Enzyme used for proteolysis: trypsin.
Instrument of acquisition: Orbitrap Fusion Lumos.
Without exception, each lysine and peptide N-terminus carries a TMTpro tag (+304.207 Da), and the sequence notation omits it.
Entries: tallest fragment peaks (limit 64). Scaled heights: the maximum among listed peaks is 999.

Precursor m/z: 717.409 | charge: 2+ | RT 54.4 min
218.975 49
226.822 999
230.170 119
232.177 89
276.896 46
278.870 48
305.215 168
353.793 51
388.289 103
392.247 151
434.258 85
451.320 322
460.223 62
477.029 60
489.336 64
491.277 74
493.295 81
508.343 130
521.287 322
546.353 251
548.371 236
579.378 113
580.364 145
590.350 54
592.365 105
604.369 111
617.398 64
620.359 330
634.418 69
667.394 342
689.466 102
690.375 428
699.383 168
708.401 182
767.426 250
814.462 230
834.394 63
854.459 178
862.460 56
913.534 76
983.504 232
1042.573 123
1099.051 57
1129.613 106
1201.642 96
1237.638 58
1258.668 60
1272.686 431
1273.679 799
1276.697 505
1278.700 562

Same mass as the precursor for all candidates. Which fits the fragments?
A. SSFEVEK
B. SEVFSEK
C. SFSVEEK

SEVFSEK (B).

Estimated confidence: firm
Annotation:
cleaved tag 305.215
b1 392.247
y1 451.320
a2 493.295
b2 521.287
y2 580.364
a3 592.365
b3 620.359
y3 667.394
prec-H2O^2 708.401
b4 767.426
y4 814.462
b5 854.459
y5 913.534
b6 983.504
y6 1042.573